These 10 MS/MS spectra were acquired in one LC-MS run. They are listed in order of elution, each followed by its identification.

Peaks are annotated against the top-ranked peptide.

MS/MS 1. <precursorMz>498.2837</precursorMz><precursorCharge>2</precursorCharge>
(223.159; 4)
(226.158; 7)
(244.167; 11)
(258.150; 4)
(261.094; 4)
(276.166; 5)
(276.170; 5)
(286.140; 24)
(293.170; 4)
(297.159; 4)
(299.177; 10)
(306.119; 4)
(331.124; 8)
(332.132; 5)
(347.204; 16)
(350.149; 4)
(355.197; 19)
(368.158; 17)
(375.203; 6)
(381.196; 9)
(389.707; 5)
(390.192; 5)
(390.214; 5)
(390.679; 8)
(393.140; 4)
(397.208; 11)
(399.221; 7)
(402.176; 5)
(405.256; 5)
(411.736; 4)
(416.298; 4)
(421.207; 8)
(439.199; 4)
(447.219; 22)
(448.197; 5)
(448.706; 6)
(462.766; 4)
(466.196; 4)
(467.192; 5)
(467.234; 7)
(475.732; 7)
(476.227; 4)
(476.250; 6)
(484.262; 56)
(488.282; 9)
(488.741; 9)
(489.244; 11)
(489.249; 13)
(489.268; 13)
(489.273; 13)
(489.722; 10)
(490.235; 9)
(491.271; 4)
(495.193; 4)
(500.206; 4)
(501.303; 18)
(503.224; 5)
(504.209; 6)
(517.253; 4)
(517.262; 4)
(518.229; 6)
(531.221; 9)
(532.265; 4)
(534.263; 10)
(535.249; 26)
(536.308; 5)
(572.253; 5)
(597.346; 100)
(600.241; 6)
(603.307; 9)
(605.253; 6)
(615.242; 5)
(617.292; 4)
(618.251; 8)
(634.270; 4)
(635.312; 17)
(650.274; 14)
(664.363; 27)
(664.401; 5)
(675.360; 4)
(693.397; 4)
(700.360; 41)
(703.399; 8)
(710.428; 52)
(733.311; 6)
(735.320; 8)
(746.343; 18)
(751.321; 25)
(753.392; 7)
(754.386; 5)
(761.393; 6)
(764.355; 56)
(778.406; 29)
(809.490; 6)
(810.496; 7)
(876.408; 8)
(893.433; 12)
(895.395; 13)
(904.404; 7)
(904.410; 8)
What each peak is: 276.166 is y2 | 286.140 is b3 | 299.177 is y5++ | 347.204 is y3 | 399.221 is b4 | 405.256 is y7++ | 462.766 is y8++ | 467.234 is y4-NH3 | 484.262 is y4 | 489.273 is p-H2O++ | 597.346 is y5 | 693.397 is y6-NH3 | 710.428 is y6 | 809.490 is y7
Shortlist:
* ADVIIHATR [very strong]
Mods: none; Chemical formula: C43H74N14O13; Precursor mass error: -3.1 ppm; Order not fixed by the main ion series: T8-R9

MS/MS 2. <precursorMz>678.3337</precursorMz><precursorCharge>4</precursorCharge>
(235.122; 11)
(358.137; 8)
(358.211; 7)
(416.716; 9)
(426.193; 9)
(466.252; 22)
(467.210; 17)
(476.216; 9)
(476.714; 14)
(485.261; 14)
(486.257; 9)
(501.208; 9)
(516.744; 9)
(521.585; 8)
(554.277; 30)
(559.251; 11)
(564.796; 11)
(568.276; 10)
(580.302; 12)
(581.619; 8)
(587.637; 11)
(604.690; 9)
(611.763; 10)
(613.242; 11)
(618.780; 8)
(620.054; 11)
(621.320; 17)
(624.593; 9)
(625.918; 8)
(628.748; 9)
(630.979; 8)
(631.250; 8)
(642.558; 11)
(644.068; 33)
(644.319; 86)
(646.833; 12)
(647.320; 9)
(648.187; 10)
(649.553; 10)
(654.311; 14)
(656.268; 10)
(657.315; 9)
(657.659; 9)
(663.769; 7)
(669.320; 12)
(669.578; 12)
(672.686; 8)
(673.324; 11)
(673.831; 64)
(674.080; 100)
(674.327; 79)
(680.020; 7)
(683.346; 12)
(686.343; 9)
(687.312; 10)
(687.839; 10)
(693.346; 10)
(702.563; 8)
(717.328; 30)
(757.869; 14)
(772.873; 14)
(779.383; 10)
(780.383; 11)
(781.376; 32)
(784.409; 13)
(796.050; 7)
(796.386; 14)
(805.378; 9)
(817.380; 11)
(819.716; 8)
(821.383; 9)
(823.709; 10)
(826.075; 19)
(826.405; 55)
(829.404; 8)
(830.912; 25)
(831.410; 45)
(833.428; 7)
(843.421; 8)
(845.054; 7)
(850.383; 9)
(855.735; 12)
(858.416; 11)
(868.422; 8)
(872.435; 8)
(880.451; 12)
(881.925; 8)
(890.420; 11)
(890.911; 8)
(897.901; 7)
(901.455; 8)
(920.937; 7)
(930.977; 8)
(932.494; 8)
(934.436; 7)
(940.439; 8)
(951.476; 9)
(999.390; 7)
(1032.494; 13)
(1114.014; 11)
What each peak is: 235.122 is b2 | 416.716 is y6++ | 466.252 is y7++ | 467.210 is b8-H2O++ | 476.216 is b8++ | 485.261 is b4 | 486.257 is EEVK internal | 516.744 is b9-H2O++ | 554.277 is y13+++ | 559.251 is y4-NH3 | 644.068 is y21++++ | 644.319 is y21++++ 13C | 673.831 is p-H2O++++ | 674.080 is p-NH3++++ | 674.327 is p-NH3++++ 13C | 687.312 is y5-NH3 | 687.839 is b12-H2O++ | 717.328 is y11++ | 772.873 is y12-NH3++ | 780.383 is y19+++ | 781.376 is y12++ | 817.380 is b14-NH3++ | 826.075 is y20+++ | 830.912 is y13++ | 831.410 is y13++ 13C | 850.383 is b7 | 858.416 is y21+++ | 880.451 is y14++ | 890.420 is b15++ | 930.977 is y15++ | 1032.494 is b9-H2O
Shortlist:
* HPHIYSDTVVKDEEEVKQNWEK [very strong]
Mods: none; Chemical formula: C120H180N32O40; Precursor mass error: +0.8 ppm; Order not fixed by the main ion series: Y5-D7, D12-E15, K17-K22

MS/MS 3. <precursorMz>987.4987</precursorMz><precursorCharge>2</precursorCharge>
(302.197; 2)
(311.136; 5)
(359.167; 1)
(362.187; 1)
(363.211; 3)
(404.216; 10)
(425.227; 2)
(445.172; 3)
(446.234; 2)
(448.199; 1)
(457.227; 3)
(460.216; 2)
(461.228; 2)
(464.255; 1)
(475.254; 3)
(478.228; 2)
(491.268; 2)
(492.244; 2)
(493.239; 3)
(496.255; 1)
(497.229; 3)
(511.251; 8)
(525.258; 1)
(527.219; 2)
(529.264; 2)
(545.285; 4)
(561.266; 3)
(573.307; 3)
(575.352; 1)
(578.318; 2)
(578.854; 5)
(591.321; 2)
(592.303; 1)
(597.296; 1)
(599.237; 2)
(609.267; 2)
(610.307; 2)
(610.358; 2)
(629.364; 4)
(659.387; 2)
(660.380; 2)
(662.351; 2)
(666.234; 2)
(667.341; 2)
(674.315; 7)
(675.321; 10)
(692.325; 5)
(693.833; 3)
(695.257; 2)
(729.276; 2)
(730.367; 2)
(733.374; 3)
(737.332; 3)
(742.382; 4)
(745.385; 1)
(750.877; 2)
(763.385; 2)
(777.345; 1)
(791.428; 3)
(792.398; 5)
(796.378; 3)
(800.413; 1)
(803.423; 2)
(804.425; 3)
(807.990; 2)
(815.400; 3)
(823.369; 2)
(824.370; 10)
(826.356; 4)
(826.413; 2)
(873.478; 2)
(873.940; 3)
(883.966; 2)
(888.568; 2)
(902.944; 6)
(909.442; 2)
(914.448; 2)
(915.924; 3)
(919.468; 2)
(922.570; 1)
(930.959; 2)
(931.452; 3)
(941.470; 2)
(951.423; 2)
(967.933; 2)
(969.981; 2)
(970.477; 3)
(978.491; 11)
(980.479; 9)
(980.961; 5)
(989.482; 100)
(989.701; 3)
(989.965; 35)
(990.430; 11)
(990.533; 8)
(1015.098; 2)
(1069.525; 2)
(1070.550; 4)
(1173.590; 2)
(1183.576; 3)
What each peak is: 404.216 is y4 | 475.254 is y5 | 492.244 is b5 | 573.307 is b6-H2O | 591.321 is b6 | 693.833 is b13++ | 733.374 is y14-NH3++ | 791.428 is b8 | 792.398 is y15++ | 803.423 is y8 | 873.940 is y16++ | 914.448 is b18++ | 930.959 is y18++ | 978.491 is p-H2O++ | 1069.525 is y10 | 1183.576 is y11
Shortlist:
* IGGYTVSLNHENTLAGAEK [strong]
Mods: none; Chemical formula: C85H136N24O30; Precursor mass error: -1.3 ppm; Order not fixed by the main ion series: S7-L8, H10-E11, N12-T13, G16-E18

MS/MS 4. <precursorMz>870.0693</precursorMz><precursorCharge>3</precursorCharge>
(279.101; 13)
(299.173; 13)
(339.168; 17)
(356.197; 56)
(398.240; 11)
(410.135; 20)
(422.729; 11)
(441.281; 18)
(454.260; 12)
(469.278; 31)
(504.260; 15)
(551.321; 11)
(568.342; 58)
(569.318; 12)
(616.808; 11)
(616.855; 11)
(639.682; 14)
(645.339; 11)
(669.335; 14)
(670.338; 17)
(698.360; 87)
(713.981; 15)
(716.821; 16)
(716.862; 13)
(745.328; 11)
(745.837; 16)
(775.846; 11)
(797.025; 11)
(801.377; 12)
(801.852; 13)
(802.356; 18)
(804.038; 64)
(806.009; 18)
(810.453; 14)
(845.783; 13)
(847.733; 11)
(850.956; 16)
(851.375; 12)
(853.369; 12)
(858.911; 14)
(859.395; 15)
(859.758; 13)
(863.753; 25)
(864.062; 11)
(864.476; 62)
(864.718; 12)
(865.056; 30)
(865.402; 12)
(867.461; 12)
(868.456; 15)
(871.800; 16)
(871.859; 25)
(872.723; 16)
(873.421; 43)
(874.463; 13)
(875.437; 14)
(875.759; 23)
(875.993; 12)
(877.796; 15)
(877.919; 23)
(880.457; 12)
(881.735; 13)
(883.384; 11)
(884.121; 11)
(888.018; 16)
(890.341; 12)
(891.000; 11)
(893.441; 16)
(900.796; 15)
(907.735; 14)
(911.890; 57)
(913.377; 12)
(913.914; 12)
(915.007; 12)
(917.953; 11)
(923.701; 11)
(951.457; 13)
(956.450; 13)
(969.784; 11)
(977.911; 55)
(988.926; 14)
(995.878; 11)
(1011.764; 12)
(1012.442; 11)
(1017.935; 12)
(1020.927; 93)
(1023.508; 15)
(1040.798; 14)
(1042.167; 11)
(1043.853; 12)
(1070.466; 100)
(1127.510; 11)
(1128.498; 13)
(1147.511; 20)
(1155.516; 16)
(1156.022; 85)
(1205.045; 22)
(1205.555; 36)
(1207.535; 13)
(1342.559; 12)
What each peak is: 299.173 is b3 | 339.168 is b4-NH3 | 356.197 is b4 | 398.240 is QVGI internal | 441.281 is a5 | 469.278 is b5 | 551.321 is b6-NH3 | 568.342 is b6 | 801.852 is y14++ | 802.356 is y14++ 13C | 810.453 is y7 | 864.062 is p-H2O+++ | 883.384 is y15++ | 911.890 is y16++ | 1020.927 is y18++ | 1070.466 is y19++ | 1155.516 is y21++ | 1205.045 is y22++ | 1205.555 is y22++ 13C
Shortlist:
* AQVGIVSMGYDGNTC(+57.02)NMHLNDLAK [strong]
Mods: carbamidomethylation on C15; Chemical formula: C108H174N32O37S3; Precursor mass error: -0.7 ppm; Order not fixed by the main ion series: A1-Q2, S7-M8, D11-M17, H18-K24

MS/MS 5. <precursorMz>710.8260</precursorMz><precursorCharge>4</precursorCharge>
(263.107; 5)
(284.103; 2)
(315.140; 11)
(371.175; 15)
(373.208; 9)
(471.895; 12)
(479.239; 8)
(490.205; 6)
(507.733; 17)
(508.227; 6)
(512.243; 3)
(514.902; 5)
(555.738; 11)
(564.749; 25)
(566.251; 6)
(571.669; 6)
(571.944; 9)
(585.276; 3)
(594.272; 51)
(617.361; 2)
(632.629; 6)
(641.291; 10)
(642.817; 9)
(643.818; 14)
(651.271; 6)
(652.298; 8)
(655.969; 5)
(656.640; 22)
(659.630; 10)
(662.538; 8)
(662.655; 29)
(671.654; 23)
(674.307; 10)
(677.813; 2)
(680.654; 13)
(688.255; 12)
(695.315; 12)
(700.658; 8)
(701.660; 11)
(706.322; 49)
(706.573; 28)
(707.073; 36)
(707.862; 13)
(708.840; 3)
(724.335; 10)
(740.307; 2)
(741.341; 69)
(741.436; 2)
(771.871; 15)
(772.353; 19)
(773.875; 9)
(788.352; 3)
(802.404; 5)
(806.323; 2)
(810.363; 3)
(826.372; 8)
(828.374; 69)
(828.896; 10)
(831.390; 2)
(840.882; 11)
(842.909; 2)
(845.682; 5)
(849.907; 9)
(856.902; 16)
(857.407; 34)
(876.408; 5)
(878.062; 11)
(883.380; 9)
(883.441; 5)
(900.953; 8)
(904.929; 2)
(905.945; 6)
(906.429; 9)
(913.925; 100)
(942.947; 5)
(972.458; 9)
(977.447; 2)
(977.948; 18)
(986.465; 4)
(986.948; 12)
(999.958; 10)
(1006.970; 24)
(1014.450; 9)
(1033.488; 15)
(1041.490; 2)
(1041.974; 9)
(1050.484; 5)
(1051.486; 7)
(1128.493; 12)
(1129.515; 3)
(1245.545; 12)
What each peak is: 371.175 is y7++ | 471.895 is b12+++ | 479.239 is y5 | 507.733 is y9++ | 514.902 is b13+++ | 555.738 is y10-H2O++ | 564.749 is y10++ | 594.272 is y6 | 641.291 is y12-NH3++ | 642.817 is b11++ | 671.654 is b17+++ | 700.658 is b18+++ | 701.660 is y19+++ | 706.322 is p-H2O++++ | 706.573 is p-NH3++++ | 741.341 is y7 | 771.871 is b13++ | 810.363 is y8-H2O | 826.372 is y15-H2O++ | 828.374 is y8 | 856.902 is b15++ | 904.929 is b16-H2O++ | 913.925 is b16++ | 1006.970 is b17++ | 1014.450 is y9 | 1041.490 is b18-H2O++ | 1041.974 is b18-NH3++ | 1050.484 is b18++ | 1128.493 is y10
Shortlist:
* VEEHENFKGTLEELGNWSFDGSSTK [strong]
Mods: none; Chemical formula: C124H182N32O45; Precursor mass error: -6.6 ppm; Order not fixed by the main ion series: V1-N6, F7-L11, L14-G15, G21-K25

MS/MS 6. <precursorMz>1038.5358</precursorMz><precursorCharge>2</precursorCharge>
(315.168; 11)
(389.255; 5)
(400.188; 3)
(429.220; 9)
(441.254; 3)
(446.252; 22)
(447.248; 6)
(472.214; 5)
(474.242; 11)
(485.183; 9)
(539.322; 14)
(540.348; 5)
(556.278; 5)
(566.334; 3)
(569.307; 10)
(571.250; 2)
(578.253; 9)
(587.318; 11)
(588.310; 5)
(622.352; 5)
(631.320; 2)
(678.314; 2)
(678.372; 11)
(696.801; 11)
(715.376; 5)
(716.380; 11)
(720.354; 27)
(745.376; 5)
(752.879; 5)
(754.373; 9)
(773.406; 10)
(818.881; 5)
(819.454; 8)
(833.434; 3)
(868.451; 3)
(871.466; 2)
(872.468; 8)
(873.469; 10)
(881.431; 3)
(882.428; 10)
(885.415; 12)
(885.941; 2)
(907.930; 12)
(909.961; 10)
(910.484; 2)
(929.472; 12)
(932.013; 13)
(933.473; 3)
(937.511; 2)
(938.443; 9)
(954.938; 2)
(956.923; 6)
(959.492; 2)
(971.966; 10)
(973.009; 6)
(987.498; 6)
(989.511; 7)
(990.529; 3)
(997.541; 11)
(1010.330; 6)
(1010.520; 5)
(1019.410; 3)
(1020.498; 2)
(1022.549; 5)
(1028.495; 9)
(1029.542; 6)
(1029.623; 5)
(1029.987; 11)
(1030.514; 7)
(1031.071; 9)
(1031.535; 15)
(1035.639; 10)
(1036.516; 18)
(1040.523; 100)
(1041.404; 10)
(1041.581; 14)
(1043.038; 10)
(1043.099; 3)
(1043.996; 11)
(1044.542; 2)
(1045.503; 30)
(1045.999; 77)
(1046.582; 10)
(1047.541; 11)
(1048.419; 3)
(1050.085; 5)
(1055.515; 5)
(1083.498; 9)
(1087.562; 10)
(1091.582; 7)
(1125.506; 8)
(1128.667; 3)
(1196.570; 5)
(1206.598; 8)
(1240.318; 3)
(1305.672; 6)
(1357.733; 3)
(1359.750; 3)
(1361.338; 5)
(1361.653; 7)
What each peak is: 389.255 is y3 | 474.242 is b5 | 569.307 is b6-H2O | 587.318 is b6 | 715.376 is b7 | 720.354 is y6 | 745.376 is y14++ | 833.434 is y7 | 871.466 is b9 | 937.511 is y18++ | 973.009 is y19++ | 989.511 is y9 | 1029.542 is p-H2O++ | 1087.562 is b11
Shortlist:
* MATGILQGVDTGVISEDTLR [strong]
Mods: none; Chemical formula: C87H150N24O32S; Precursor mass error: +0.1 ppm; Order not fixed by the main ion series: T3-I5, G8-V9, D10-T11, G12-V13, S15-D17, T18-R20

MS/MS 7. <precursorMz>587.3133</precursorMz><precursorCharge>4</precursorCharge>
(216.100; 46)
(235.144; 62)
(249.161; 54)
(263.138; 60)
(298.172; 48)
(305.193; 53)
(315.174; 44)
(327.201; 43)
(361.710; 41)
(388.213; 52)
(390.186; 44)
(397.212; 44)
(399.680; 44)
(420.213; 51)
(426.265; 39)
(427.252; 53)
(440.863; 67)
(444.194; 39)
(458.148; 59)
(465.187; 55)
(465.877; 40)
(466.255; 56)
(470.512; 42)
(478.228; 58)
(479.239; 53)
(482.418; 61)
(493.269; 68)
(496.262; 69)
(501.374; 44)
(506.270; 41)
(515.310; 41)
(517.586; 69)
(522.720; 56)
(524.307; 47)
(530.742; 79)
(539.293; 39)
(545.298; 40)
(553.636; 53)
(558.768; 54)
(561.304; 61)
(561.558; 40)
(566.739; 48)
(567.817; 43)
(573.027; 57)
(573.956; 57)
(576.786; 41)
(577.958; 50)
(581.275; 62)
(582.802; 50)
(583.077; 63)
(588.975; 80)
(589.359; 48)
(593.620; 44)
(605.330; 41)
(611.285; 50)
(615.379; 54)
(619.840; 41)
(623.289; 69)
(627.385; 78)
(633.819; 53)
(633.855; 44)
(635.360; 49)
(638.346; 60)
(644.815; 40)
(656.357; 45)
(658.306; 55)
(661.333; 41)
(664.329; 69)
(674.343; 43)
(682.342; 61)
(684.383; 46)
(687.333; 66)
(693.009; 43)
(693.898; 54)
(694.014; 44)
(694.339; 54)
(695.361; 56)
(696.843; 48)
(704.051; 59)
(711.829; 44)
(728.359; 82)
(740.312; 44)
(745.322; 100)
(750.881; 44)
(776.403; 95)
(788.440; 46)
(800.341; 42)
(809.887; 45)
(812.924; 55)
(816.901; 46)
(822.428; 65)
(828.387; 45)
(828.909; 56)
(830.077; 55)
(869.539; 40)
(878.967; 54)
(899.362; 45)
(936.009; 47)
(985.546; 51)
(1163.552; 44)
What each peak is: 216.100 is b2 | 305.193 is y5++ | 426.265 is y7++ | 478.228 is b4 | 605.330 is y10++ | 682.342 is b12-NH3++ | 812.924 is y14-H2O++
Shortlist:
* SQVYILNAFTKDDLEALLHR [strong]
Mods: none; Chemical formula: C106H168N28O32; Precursor mass error: -5.9 ppm; Order not fixed by the main ion series: S1-Q2, V3-Y4, I5-T10, K11-D13, L14-E15, A16-R20

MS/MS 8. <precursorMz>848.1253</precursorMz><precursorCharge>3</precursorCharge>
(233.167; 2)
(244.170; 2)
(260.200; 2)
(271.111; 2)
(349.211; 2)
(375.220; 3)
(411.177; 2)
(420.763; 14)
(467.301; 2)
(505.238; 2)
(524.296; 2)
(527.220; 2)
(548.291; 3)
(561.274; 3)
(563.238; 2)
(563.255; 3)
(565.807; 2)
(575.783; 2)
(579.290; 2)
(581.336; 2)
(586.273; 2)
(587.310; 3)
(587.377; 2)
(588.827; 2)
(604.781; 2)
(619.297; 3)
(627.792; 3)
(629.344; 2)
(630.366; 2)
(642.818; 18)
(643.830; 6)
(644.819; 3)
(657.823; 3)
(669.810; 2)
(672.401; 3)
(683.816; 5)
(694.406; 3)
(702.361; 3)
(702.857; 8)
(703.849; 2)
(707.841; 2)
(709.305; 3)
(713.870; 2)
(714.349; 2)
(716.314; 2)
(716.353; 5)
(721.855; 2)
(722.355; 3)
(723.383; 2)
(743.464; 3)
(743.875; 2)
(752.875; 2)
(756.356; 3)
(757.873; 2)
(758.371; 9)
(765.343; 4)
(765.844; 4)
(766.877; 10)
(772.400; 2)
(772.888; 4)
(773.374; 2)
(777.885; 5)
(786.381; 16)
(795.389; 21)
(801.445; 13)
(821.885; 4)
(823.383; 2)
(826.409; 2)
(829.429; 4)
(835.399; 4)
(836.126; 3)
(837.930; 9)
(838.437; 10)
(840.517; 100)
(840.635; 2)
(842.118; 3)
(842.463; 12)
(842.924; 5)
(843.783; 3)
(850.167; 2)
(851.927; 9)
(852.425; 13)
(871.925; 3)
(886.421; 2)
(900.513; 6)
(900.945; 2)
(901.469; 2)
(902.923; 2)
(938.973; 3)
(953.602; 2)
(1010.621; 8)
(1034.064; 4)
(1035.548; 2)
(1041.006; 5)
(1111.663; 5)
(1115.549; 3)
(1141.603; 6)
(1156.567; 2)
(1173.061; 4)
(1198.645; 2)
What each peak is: 233.167 is a2 | 260.200 is y2 | 375.220 is y3 | 420.763 is y8++ | 587.377 is y5 | 642.818 is b11++ | 702.361 is b6-H2O | 707.841 is b12-NH3++ | 716.353 is b12++ | 743.464 is y7 | 757.873 is b13-H2O++ | 758.371 is b13-NH3++ | 766.877 is b13++ | 786.381 is b14-H2O++ | 795.389 is b14++ | 840.517 is y8 | 842.118 is p-H2O+++ | 842.463 is p-NH3+++ | 842.924 is b15-H2O++ | 851.927 is b15++ | 852.425 is b15++ 13C | 953.602 is y9 | 1010.621 is y10 | 1034.064 is y19++ | 1111.663 is y11 | 1141.603 is y21++ | 1156.567 is b10 | 1198.645 is b22++
Shortlist:
* FLSQPFHVAEQFTGIPGVLVDIK [very strong]
Mods: none; Chemical formula: C121H184N28O32; Precursor mass error: -3.6 ppm; Order not fixed by the main ion series: F1-L2, S3-Q4, P5-E10, G17-V18, L19-V20

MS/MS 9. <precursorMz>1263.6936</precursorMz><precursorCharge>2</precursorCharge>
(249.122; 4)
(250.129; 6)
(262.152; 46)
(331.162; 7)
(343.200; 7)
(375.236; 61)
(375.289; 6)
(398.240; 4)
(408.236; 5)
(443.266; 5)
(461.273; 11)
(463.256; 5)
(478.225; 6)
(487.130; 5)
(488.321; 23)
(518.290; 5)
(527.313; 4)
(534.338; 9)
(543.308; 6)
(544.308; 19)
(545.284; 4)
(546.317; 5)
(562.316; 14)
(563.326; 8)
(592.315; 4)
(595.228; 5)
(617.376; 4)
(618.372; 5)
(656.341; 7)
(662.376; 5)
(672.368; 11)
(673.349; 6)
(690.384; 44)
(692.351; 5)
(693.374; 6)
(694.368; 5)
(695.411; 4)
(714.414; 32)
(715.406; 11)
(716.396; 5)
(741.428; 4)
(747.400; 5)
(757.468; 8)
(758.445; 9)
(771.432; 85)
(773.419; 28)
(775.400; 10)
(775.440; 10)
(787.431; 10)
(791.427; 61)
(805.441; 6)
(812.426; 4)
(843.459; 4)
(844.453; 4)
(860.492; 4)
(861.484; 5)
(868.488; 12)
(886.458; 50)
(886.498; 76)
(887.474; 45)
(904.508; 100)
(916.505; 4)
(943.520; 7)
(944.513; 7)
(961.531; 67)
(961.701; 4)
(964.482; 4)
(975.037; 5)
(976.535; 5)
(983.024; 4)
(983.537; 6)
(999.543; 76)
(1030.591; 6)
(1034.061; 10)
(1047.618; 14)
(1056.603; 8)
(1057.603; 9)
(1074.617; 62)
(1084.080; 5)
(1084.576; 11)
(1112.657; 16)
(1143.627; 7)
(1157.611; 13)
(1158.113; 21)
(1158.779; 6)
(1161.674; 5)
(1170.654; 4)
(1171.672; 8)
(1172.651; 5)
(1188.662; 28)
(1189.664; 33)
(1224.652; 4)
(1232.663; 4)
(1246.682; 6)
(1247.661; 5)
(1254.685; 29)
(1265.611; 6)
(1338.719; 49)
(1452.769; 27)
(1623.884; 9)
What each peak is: 249.122 is FT internal | 262.152 is y2 | 331.162 is TTQ internal | 375.236 is y3 | 398.240 is LGLN internal | 443.266 is b4-H2O | 461.273 is b4 | 463.256 is LFTT internal | 478.225 is FTTQ internal | 488.321 is y4 | 544.308 is b5-H2O | 562.316 is b5 | 672.368 is b6-H2O | 673.349 is b6-NH3 | 690.384 is b6 | 714.414 is y6 | 771.432 is y7 | 773.419 is b7-H2O | 791.427 is b7 | 868.488 is y16++ | 886.458 is y8 | 886.498 is b8-H2O | 887.474 is b8-NH3 | 904.508 is b8 | 943.520 is b9-H2O | 944.513 is b9-NH3 | 961.531 is b9 | 983.024 is y18++ | 999.543 is y9 | 1056.603 is b10-H2O | 1057.603 is b10-NH3 | 1074.617 is b10 | 1084.080 is y20++ | 1084.576 is y20++ 13C | 1157.611 is y21++ | 1158.113 is y21++ 13C | 1170.654 is b11-H2O | 1188.662 is b11 | 1189.664 is b11 13C | 1224.652 is y11-NH3 | 1254.685 is p-H2O++ | 1338.719 is y12 | 1452.769 is y13 | 1623.884 is b15-NH3
Shortlist:
* VLFTTQTLGLNPEILDGPEIISR [very strong]
Mods: none; Chemical formula: C114H188N28O36; Precursor mass error: -0.6 ppm; Order not fixed by the main ion series: V1-L2, P12-I14, P18-E19, S22-R23

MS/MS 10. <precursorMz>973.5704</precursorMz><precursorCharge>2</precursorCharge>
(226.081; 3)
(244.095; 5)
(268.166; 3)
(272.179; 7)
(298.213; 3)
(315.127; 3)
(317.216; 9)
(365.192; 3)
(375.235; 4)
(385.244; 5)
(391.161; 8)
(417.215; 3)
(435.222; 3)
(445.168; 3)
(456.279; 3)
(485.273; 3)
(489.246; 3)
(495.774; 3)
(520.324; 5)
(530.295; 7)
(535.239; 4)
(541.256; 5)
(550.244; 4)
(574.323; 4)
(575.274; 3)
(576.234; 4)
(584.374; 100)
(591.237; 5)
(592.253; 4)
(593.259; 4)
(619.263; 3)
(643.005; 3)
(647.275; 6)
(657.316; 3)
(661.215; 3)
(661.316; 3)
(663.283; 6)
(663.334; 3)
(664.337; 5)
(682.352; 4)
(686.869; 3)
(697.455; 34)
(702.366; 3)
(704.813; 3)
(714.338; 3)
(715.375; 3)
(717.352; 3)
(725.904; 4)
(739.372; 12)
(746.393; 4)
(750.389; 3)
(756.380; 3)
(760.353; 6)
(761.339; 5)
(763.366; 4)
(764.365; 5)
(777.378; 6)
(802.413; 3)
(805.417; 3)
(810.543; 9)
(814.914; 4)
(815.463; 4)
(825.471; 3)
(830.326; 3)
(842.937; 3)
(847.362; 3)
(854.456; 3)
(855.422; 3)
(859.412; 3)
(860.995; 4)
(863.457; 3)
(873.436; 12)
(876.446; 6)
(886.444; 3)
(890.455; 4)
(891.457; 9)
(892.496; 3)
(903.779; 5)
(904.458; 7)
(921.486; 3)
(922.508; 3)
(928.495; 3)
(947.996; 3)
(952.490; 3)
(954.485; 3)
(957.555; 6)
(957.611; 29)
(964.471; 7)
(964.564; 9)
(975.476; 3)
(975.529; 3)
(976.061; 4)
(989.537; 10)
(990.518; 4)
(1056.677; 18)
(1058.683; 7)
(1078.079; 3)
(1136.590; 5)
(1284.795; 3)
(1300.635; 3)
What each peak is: 268.166 is LPG internal | 298.213 is b3 | 317.216 is y3 | 385.244 is b4 | 435.222 is IASY internal | 520.324 is y10-NH3++ | 530.295 is b5-H2O | 584.374 is y6 | 663.334 is b6 | 697.455 is y7 | 760.353 is b7-NH3 | 777.378 is b7 | 810.543 is y8 | 873.436 is b8-NH3 | 890.455 is b8 | 957.611 is y9 | 964.564 is p-H2O++ | 989.537 is b9 | 1056.677 is y10 | 1136.590 is b10
Shortlist:
* LIASYDNLVFILPGILGK [very strong]
Mods: none; Chemical formula: C94H152N20O24; Precursor mass error: -1.3 ppm; Order not fixed by the main ion series: L1-A3, Y5-D6, P13-I15, L16-K18

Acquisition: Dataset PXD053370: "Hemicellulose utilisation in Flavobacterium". Material from Flavobacterium sp. F52 was analysed. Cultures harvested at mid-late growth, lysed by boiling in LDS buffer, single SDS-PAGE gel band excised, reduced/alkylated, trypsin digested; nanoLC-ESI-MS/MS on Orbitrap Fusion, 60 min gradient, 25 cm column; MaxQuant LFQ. Recorded for this sample: strain: DSM2064 (UW101); material: whole cells; medium: minimal A medium with xyloglucan. The proteins underwent trypsin digestion. Spectra were acquired on Orbitrap Fusion.